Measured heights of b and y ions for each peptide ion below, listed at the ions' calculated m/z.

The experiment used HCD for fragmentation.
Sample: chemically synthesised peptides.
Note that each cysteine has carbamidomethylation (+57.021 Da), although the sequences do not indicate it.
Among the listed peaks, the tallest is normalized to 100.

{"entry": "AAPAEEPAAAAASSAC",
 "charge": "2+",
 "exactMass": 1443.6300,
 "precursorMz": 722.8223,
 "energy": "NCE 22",
 "ms2": [[143.08, 2, "b2"], [179.05, 100, "y1"], [240.13, 4, "b3"], [250.09, 48, "y2"], [311.17, 8, "b4"], [337.12, 23, "y3"], [424.15, 35, "y4"], [440.21, 33, "b5"], [495.19, 37, "y5"], [566.22, 57, "y6"], [569.26, 58, "b6"], [637.26, 35, "y7"], [666.31, 7, "b7"], [708.30, 9, "y8"], [737.35, 17, "b8"], [779.34, 2, "y9"], [808.38, 35, "b9"], [876.39, 58, "y10"], [879.42, 42, "b10"], [950.46, 22, "b11"], [1005.43, 12, "y11"], [1021.49, 20, "b12"], [1108.53, 9, "b13"], [1134.47, 3, "y12"], [1195.56, 7, "b14"], [1266.60, 12, "b15"]]}

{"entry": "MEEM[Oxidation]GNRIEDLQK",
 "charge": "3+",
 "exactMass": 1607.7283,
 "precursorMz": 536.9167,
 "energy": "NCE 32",
 "ms2": [[147.11, 47, "y1"], [261.09, 52, "b2"], [275.17, 14, "y2"], [388.26, 36, "y3"], [390.13, 8, "b3"], [432.67, 3, "b7^2"], [451.26, 2, "y7^2"], [503.28, 13, "y4"], [508.28, 2, "y8^2"], [536.79, 40, "y9^2"], [553.73, 1, "b9^2"], [610.31, 28, "y10^2"], [611.25, 4, "b10^2"], [632.33, 8, "y5"], [674.83, 89, "y11^2"], [739.35, 100, "y12^2"], [745.41, 4, "y6"], [864.33, 1, "b7"], [1221.49, 3, "b10"], [1334.57, 2, "b11"]]}

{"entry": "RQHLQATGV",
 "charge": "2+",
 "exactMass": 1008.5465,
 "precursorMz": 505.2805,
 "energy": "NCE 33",
 "ms2": [[118.09, 5, "y1"], [175.11, 17, "y2"], [268.16, 7, "b4^2"], [276.16, 11, "y3"], [285.17, 6, "b2"], [332.19, 100, "b5^2"], [347.19, 3, "y4"], [367.71, 53, "b6^2"], [418.23, 10, "b7^2"], [422.23, 33, "b3"], [446.74, 14, "b8^2"], [475.25, 2, "y5"], [535.31, 39, "b4"], [663.37, 28, "b5"], [734.41, 19, "b6"], [835.45, 5, "b7"], [892.47, 6, "b8"]]}

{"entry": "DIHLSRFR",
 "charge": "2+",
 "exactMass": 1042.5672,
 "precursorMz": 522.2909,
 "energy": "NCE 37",
 "ms2": [[175.12, 53, "y1"], [229.12, 3, "b2"], [322.19, 11, "y2"], [339.71, 4, "y5^2"], [366.18, 46, "b3"], [408.24, 60, "y6^2"], [464.78, 100, "y7^2"], [478.29, 1, "y3"], [479.26, 6, "b4"], [565.32, 14, "y4"], [678.40, 20, "y5"], [722.39, 5, "b6"], [815.46, 7, "y6"], [869.46, 2, "b7"]]}

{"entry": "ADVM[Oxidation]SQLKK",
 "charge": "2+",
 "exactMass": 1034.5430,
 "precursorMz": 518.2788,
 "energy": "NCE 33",
 "ms2": [[147.11, 100, "y1"], [187.07, 30, "b2"], [275.21, 35, "y2"], [286.14, 27, "b3"], [375.71, 28, "y6^2"], [388.29, 22, "y3"], [425.25, 61, "y7^2"], [433.18, 9, "b4"], [482.76, 32, "y8^2"], [603.38, 71, "y5"], [750.42, 65, "y6"], [849.49, 22, "y7"], [964.51, 9, "y8"]]}

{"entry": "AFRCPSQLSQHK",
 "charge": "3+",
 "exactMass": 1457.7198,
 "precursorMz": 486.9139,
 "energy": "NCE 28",
 "ms2": [[147.11, 15, "y1"], [219.11, 9, "b2"], [250.13, 9, "y4^2"], [268.13, 12, "b4^2"], [284.17, 29, "y2"], [306.68, 18, "y5^2"], [316.65, 20, "b5^2"], [360.17, 42, "b6^2"], [370.71, 3, "y6^2"], [375.21, 11, "b3"], [412.23, 8, "y3"], [424.20, 24, "b7^2"], [462.75, 5, "y8^2"], [480.74, 11, "b8^2"], [499.26, 100, "y4"], [524.26, 3, "b9^2"], [535.24, 46, "b4"], [542.76, 4, "y9^2"], [588.28, 1, "b10^2"], [612.35, 100, "y5"], [620.81, 50, "y10^2"], [632.30, 2, "b5"], [656.81, 6, "b11^2"], [694.35, 27, "y11^2"], [719.33, 29, "b6"], [740.40, 28, "y6"], [827.44, 8, "y7"], [847.39, 38, "b7"], [924.49, 2, "y8"], [960.47, 3, "b8"], [1175.56, 3, "b10"]]}